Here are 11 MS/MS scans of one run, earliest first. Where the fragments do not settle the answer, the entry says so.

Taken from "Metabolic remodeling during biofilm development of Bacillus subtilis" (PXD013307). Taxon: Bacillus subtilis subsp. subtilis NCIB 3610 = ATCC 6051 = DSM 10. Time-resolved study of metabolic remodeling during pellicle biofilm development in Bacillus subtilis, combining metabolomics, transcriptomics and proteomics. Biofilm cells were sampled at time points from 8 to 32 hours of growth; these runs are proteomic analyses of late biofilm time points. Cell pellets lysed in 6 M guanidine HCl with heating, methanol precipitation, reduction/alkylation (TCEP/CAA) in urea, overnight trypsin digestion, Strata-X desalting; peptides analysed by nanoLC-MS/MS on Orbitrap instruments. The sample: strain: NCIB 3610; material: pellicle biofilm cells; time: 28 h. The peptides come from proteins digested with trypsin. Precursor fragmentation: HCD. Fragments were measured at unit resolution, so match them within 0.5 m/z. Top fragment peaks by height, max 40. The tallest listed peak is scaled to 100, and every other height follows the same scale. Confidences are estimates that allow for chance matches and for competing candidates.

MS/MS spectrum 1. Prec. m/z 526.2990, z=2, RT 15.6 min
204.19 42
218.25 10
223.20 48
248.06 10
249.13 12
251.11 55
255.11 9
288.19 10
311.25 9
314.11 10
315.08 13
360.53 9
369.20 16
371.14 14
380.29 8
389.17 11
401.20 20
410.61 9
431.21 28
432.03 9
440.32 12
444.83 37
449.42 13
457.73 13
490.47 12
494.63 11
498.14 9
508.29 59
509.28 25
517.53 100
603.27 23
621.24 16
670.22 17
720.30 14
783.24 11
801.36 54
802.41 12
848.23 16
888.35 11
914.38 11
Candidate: HLK[Butyryl]GDVQGK - probable
Theoretical neutral mass: 1050.5822 Da; Bonds covered: 6 of 8; Order not shown by the fragments: G4-D5, G8-K9
Labelled peaks: 517.53: parent-H2O++; 251.11: b_2; 801.36: y_7; 223.20: a_2; 204.19: y_2; 431.21: y_4 or b_3-H2O; 603.27: y_6; 401.20: y_7++; 621.24: b_5; 720.30: b_6; 315.08: y_3-NH3; 457.73: y_8++; 802.41: y_7 M+1; 914.38: y_8; 888.35: b_8-NH3; 314.11: y_3-H2O; 311.25: b_5++

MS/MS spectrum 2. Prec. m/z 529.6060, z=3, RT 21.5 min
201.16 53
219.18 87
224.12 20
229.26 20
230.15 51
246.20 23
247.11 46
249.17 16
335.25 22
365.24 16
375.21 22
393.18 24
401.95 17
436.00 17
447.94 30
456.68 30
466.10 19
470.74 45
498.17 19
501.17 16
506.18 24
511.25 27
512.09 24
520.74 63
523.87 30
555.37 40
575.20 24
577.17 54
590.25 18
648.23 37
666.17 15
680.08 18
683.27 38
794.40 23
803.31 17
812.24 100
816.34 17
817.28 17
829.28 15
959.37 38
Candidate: QIIT[Dehydrated]HLNHASDEAR - outside chance
Labelled peaks: 577.17: y_5; 470.74: b_8++; 648.23: y_6; 447.94: b_12+++; 523.87: parent-H2O+++; 575.20: b_5 or y_10++; 506.18: b_9++; 246.20: y_2; 375.21: y_3; 224.12: b_2-H2O; 401.95: b_7++

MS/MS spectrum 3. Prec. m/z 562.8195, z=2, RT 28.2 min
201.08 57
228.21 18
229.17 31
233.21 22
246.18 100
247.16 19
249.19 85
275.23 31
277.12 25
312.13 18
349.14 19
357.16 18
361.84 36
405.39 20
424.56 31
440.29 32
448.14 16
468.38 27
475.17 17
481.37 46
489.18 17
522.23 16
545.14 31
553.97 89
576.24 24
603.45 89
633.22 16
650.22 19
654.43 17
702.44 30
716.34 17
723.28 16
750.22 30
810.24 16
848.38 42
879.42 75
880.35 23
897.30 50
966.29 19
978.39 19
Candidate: YLK[Butyryl]QFEVK - probable
Theoretical neutral mass: 1123.6277 Da; Bonds covered: 7 of 7; Order not shown by the fragments: none
Labelled peaks: 246.18: y_2; 603.45: b_4; 553.97: parent-H2O++; 249.19: a_2; 879.42: b_6; 481.37: y_7++; 848.38: y_6; 440.29: b_6++; 750.22: b_5; 277.12: b_2; 880.35: b_6 M+1; 650.22: y_5; 978.39: b_7; 228.21: y_2-H2O; 357.16: y_3-H2O; 475.17: b_3; 633.22: y_5-NH3; 522.23: y_4

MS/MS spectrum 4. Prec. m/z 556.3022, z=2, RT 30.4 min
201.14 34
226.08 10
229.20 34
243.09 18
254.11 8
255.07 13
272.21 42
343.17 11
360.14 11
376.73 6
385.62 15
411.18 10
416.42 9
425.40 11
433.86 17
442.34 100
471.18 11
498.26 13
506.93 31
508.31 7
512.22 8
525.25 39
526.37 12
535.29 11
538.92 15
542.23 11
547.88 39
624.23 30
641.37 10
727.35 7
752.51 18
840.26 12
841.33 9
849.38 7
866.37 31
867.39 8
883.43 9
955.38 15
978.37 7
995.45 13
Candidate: VENQVNRPR - secure
Theoretical neutral mass: 1110.5894 Da; Bonds covered: 6 of 8; Peptide ends: one end was not made by the enzyme; Order not shown by the fragments: N6-R7, P8-R9
Labelled peaks: 442.34: y_7++; 272.21: y_2; 201.14: a_2; 229.20: b_2; 506.93: y_8++; 624.23: y_5-NH3; 995.45: y_8-NH3; 255.07: y_2-NH3; 840.26: b_7; 542.23: y_4; 471.18: b_4; 343.17: b_3; 411.18: y_3-NH3; 641.37: y_5; 883.43: y_7; 254.11: y_2-H2O

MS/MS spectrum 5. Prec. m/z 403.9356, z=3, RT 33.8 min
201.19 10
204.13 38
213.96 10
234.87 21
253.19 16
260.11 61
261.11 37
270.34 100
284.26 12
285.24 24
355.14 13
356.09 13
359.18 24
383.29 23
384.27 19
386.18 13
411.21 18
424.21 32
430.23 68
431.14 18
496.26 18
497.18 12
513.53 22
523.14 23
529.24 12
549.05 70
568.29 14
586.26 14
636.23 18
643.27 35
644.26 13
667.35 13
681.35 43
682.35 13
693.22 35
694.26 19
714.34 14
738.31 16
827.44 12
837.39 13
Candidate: LAK[Butyryl]LAGGVAVIK - probable
Theoretical neutral mass: 1208.7856 Da; Bonds covered: 10 of 11; Order not shown by the fragments: I11-K12
Labelled peaks: 549.05: y_11++; 430.23: y_4; 260.11: y_2; 681.35: b_7; 643.27: y_7; 359.18: y_3; 383.29: b_3; 513.53: y_10++; 496.26: b_4; 431.14: y_4 M+1; 714.34: y_8; 586.26: y_6; 682.35: b_7 M+1; 355.14: a_3; 644.26: y_7 M+1; 529.24: y_5; 827.44: y_9; 284.26: b_5++

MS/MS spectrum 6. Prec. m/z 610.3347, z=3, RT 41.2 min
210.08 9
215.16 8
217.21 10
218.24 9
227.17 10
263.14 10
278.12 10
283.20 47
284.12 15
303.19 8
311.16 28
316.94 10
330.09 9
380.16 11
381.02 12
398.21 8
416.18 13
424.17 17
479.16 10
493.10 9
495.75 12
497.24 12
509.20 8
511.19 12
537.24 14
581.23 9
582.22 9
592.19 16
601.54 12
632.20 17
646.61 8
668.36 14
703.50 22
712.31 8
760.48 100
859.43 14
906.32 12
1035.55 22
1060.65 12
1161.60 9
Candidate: NT[Dehydrated]ILIMTSNVGASELKR - probable
Theoretical neutral mass: 1827.9877 Da; Bonds covered: 10 of 16; Order not shown by the fragments: N1-I3, S8-N9, G11-A12, S13-E14, K16-R17
Labelled peaks: 760.48: y_7; 283.20: a_3; 311.16: b_3; 703.50: y_6 or y_13++; 632.20: y_5; 424.17: b_4; 859.43: y_8; 537.24: b_5; 668.36: b_6; 416.18: y_3; 1060.65: y_10; 381.02: y_7++; 316.94: y_5++; 581.23: y_11++; 1161.60: y_11; 646.61: y_12++; 398.21: y_3-H2O; 303.19: y_2

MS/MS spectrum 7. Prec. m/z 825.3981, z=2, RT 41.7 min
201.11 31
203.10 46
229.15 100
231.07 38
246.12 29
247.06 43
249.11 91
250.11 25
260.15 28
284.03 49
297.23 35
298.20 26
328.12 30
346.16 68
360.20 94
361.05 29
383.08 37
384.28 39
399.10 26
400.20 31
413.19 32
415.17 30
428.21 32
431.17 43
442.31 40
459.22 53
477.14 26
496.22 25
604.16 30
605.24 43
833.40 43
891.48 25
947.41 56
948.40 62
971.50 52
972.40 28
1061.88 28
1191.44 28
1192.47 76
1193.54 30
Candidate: IDMVMINNN[Deamidated]NTELK - uncertain; else IDMVMINN[Deamidated]NNTELK - outside chance; else IDMVMINNNN[Deamidated]TELK - outside chance
The site of the modification is ambiguous.
Labelled peaks (first sequence): 229.15: b_2; 360.20: b_3; 947.41: y_8; 459.22: b_4; 833.40: y_7; 201.11: a_2; 361.05: b_3 M+1; 260.15: y_2; 1191.44: y_10

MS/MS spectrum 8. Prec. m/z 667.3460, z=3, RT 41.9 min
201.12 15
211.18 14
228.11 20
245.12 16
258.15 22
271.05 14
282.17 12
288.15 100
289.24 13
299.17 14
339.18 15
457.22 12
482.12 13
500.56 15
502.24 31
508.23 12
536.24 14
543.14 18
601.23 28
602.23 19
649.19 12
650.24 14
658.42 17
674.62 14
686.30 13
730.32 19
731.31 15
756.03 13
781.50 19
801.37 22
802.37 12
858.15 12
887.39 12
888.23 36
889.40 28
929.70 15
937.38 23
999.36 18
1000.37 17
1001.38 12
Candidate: AADELEK[Butyryl]DGISAEVVDLR - favoured
Labelled peaks: 288.15: y_2; 888.23: y_8; 502.24: y_4; 601.23: y_5 or a_6; 258.15: b_3; 801.37: y_7; 730.32: y_6; 999.36: b_9; 929.70: y_16++; 482.12: b_5-H2O; 686.30: y_12++; 802.37: y_7 M+1

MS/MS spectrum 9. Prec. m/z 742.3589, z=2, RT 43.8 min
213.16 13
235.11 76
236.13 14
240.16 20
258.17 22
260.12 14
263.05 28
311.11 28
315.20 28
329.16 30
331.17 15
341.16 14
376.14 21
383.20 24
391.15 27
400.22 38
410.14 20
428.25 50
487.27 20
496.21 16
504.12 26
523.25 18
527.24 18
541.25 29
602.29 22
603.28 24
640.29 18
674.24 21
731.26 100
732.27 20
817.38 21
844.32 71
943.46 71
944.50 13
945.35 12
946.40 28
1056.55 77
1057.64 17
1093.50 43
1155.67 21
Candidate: DFQFENN[Deamidated]GSLAIK - favoured; else DFQFEN[Deamidated]NGSLAIK - outside chance
The site of the modification is ambiguous.
Labelled peaks (first sequence): 235.11: a_2; 1093.50: y_10; 400.22: y_8-H2O++; 263.05: b_2; 946.40: y_9; 391.15: b_3; 602.29: y_11-H2O++; 817.38: y_8; 331.17: y_3; 260.12: y_2

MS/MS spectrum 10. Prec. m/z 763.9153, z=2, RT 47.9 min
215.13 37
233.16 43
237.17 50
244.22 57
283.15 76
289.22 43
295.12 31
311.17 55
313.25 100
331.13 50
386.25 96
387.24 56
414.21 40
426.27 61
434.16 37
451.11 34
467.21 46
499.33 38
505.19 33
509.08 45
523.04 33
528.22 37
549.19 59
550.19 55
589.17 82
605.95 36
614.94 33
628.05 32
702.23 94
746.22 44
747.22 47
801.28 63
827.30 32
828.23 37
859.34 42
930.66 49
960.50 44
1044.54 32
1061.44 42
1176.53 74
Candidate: KVSVIGAGFTGATTAF - outside chance
Labelled peaks: 237.17: y_2; 960.50: b_10; 859.34: b_9; 414.21: b_4

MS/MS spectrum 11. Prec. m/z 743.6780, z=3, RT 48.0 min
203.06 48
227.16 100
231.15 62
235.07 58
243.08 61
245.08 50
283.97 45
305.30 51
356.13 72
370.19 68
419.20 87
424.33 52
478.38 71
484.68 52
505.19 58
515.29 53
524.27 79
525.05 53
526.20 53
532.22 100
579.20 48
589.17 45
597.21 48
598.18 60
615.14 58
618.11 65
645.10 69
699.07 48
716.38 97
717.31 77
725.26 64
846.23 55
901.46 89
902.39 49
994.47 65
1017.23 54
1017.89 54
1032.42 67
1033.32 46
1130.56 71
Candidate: EPGANM[Oxidation]FTNSMMNAALINASK isolated at M+1 - uncertain; else EPGANMFTNSM[Oxidation]MNAALINASK isolated at M+1 - outside chance; else EPGANMFTNSMM[Oxidation]NAALINASK isolated at M+1 - outside chance
The site of the modification is ambiguous.
Labelled peaks (first sequence): 532.22: y_5; 227.16: b_2; 716.38: y_7; 901.46: y_9; 419.20: y_4; 524.27: b_10-H2O++; 1032.42: y_10 or b_20-H2O++; 902.39: y_9 M+1